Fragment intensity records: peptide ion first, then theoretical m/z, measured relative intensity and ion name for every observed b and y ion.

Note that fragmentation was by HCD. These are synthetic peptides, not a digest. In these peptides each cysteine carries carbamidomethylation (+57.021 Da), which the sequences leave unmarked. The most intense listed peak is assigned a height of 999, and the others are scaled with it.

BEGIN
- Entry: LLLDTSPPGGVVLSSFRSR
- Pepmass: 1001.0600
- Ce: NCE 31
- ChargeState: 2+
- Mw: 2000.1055
175.12	59 [y1]
227.18	105 [b2]
262.15	41 [y2]
455.29	15 [b4]
643.37	16 [b6]
679.88	387 [y13^2]
723.40	77 [y14^2]
739.38	14 [y6]
773.92	999 [y15^2]
831.43	62 [y16^2]
887.98	22 [y17^2]
944.52	18 [y18^2]
1261.70	63 [y12]
1358.75	79 [y13]
END

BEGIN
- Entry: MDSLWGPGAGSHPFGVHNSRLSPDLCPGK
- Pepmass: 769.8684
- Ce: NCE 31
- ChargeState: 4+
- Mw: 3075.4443
147.11	110 [y1]
204.13	95 [y2]
247.07	396 [b2]
301.19	892 [y3]
334.11	458 [b3]
447.19	55 [b4]
461.22	105 [y4]
574.30	173 [y5]
627.65	43 [y17^3]
633.27	67 [b5]
673.34	28 [y18^3]
690.29	68 [b6]
721.36	33 [y20^3]
740.87	61 [y13^2]
745.04	35 [y21^3]
764.04	108 [y22^3]
764.36	125 [b22^3]
786.38	59 [y7]
796.39	640 [y23^3]
796.71	731 [b23^3]
815.40	999 [y24^3]
818.91	36 [y15^2]
872.75	33 [b25^3]
873.41	26 [y8]
877.43	485 [y25^3]
892.45	59 [y16^2]
915.12	21 [y26^3]
940.98	541 [y17^2]
944.13	39 [y27^3]
977.45	24 [b28^3]
982.48	43 [y28^3]
1009.50	111 [y18^2]
1053.02	46 [y19^2]
1081.53	104 [y20^2]
1145.56	59 [y22^2]
1146.04	84 [b22^2]
1194.09	73 [y23^2]
1194.57	61 [b23^2]
1222.60	83 [y24^2]
1308.62	22 [b25^2]
1480.73	23 [y13]
END

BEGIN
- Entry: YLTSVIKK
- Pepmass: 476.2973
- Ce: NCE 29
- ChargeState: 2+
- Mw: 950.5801
147.11	356 [y1]
275.21	130 [y2]
277.15	324 [b2]
338.22	61 [y6^2]
378.20	34 [b3]
388.29	60 [y3]
394.77	52 [y7^2]
574.39	141 [y5]
675.44	999 [y6]
788.52	141 [y7]
END

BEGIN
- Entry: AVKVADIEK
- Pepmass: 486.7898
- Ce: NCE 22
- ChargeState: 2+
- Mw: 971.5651
147.11	91 [y1]
171.11	130 [b2]
276.16	35 [y2]
299.21	54 [b3]
389.24	170 [y3]
398.28	113 [b4]
401.74	999 [y7^2]
451.27	117 [y8^2]
504.27	40 [y4]
575.30	210 [y5]
584.34	141 [b6]
674.37	378 [y6]
697.42	25 [b7]
802.47	335 [y7]
826.47	59 [b8]
END

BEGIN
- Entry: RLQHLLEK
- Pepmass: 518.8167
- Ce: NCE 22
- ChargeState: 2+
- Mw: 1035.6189
147.11	513 [y1]
276.16	429 [y2]
324.70	159 [b5^2]
381.24	290 [b6^2]
389.24	316 [y3]
445.76	999 [b7^2]
502.32	92 [y4]
535.31	148 [b4]
648.39	354 [b5]
761.48	672 [b6]
890.52	750 [b7]
END

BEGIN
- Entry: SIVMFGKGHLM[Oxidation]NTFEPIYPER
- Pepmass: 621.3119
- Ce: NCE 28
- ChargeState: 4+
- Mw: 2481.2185
175.12	191 [y1]
201.12	329 [b2]
282.64	86 [y4^2]
300.19	290 [b3]
304.16	29 [y2]
387.71	406 [y6^2]
401.21	719 [y3]
431.23	89 [b4]
564.28	999 [y4]
578.30	50 [b5]
609.31	21 [b11^2]
666.33	70 [b12^2]
677.36	210 [y5]
716.86	155 [b13^2]
763.37	45 [y12^2]
774.41	527 [y6]
790.39	97 [b14^2]
820.44	26 [b8]
854.91	235 [b15^2]
903.44	89 [b16^2]
903.46	89 [y7]
END

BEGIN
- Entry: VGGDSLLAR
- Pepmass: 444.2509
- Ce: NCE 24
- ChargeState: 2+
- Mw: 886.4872
157.10	227 [b2]
175.12	31 [y1]
214.12	42 [b3]
246.16	59 [y2]
280.18	4 [y5^2]
329.15	61 [b4]
337.70	3 [y6^2]
359.24	117 [y3]
366.21	2 [y7^2]
394.72	9 [y8^2]
416.18	10 [b5]
472.32	69 [y4]
529.26	10 [b6]
559.36	175 [y5]
642.35	5 [b7]
674.38	72 [y6]
713.38	11 [b8]
731.40	398 [y7]
788.43	999 [y8]
END

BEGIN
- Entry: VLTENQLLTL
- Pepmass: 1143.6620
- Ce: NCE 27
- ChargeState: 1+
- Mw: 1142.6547
213.16	25 [b2]
233.15	18 [y2]
314.21	34 [b3]
346.23	12 [y3]
443.25	45 [b4]
459.32	14 [y4]
557.29	151 [b5]
587.38	84 [y5]
685.35	635 [b6]
701.42	59 [y6]
798.44	999 [b7]
830.46	22 [y7]
911.52	504 [b8]
931.51	39 [y8]
1012.57	245 [b9]
END

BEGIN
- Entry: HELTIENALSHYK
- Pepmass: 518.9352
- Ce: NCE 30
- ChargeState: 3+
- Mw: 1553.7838
147.11	999 [y1]
267.11	348 [b2]
310.18	257 [y2]
362.19	173 [b6^2]
380.19	260 [b3]
416.72	80 [y7^2]
419.21	117 [b7^2]
447.24	202 [y3]
454.73	83 [b8^2]
481.24	861 [b4]
534.27	802 [y4]
594.32	549 [b5]
647.35	692 [y5]
718.39	358 [y6]
723.37	451 [b6]
832.43	442 [y7]
837.41	219 [b7]
908.45	165 [b8]
961.47	214 [y8]
END

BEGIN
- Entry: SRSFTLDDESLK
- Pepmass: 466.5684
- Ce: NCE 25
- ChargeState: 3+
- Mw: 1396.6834
147.11	62 [y1]
244.14	21 [b2]
260.20	26 [y2]
290.15	84 [b5^2]
296.15	8 [y5^2]
331.17	22 [b3]
346.69	10 [b6^2]
347.23	60 [y3]
353.67	58 [y6^2]
404.20	8 [b7^2]
410.21	91 [y7^2]
460.73	9 [y8^2]
476.27	90 [y4]
478.24	170 [b4]
526.24	6 [b9^2]
579.29	636 [b5]
591.30	239 [y5]
692.37	87 [b6]
706.33	999 [y6]
807.40	28 [b7]
819.41	214 [y7]
920.46	15 [y8]
922.43	7 [b8]
END